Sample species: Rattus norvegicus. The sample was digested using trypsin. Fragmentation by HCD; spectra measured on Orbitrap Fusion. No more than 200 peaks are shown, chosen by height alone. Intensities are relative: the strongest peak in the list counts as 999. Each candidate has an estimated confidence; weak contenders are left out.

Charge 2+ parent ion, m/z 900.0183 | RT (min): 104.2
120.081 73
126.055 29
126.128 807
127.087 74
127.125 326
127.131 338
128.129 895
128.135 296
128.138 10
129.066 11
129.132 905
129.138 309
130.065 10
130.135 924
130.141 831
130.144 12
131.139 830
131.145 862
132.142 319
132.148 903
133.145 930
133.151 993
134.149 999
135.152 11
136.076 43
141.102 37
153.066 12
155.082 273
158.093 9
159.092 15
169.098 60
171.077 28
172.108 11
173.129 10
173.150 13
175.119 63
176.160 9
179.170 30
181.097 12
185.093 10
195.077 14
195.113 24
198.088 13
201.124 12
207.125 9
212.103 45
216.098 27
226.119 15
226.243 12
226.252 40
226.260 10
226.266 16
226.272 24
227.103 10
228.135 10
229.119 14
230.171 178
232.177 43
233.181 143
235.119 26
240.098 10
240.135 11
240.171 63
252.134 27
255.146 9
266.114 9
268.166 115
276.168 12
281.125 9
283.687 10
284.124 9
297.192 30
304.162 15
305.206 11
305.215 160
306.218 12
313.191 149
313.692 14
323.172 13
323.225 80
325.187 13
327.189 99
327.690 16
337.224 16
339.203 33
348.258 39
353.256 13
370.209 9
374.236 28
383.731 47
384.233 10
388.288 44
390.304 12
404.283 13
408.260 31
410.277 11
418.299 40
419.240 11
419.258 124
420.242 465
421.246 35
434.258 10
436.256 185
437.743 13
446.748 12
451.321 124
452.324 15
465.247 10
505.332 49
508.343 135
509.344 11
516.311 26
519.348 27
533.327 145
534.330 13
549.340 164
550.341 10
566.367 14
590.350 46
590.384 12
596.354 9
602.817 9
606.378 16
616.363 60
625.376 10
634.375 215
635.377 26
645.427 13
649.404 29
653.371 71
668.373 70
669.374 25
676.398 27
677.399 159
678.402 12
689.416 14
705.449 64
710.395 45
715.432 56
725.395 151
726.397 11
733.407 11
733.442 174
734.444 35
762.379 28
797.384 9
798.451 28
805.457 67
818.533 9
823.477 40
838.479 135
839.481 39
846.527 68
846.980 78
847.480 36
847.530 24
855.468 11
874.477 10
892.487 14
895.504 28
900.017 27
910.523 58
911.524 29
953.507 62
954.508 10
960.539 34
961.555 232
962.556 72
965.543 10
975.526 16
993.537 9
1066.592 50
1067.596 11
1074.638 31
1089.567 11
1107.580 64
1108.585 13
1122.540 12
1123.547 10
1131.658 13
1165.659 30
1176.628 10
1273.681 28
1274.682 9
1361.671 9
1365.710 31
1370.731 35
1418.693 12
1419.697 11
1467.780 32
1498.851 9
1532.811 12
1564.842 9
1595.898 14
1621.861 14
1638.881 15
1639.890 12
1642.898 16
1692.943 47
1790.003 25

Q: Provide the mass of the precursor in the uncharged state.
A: That works out to 1798.022 Da: (m/z − 1.00728) × 2.

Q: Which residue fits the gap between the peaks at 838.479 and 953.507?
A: Spacing 115.028 -> aspartate (D), residue mass 115.027.

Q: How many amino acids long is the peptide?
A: A total of 11 residues.

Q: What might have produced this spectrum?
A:
1. [+304.2071]-DITVLDLGC[+57.0215]GK[+304.2071], 99%

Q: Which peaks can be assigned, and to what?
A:
tag reporter 134.149
tag reporter 133.151
tag reporter 133.145
tag reporter 130.135
tag reporter 129.132
tag reporter 132.148
tag reporter 128.129
tag reporter 131.145
tag reporter 130.141
tag reporter 131.139
tag reporter 126.128
b1+ 420.242
tag reporter 127.131
tag reporter 127.125
tag reporter 132.142
tag reporter 129.138
tag reporter 128.135
b6+ 961.555
b3+ 634.375
b4+ 733.442
cleaved tag 305.215
y4+ 725.395
b2+ 533.327
y5+ 838.479
y2+ 508.343
y1+ 451.321
b6+ iso1 962.556
y3+ 668.373
b5+ 846.527
a4+ 705.449
y6+ 953.507
b3-H2O+ 616.363
b4-H2O+ 715.432
y7+ 1066.592
a2+ 505.332
y5+ iso1 839.481
b1+ iso1 421.246
b4+ iso1 734.444
b7+ 1074.638
y8+ 1165.659
b9-H2O+ 1273.681
parent++ 900.017
b3+ iso1 635.377
y3+ iso1 669.374
b5+ iso1 847.530
a3+ 606.378
y1+ iso1 452.324
b8+ 1131.658
b2+ iso1 534.330
cleaved tag iso1 306.218
tag reporter 130.144
y4+ iso1 726.397
y7+ iso1 1067.596
y2+ iso1 509.344
tag reporter 135.152
tag reporter 128.138
y6+ iso1 954.508
b9-H2O+ iso1 1274.682
a5+ 818.533

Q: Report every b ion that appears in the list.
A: b1, b2, b3, b4, b5, b6, b7 and b8.

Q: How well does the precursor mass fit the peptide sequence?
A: theoretical_mz=900.0151; error=+3.6 ppm.

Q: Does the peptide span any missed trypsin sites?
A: Missed sites: 0.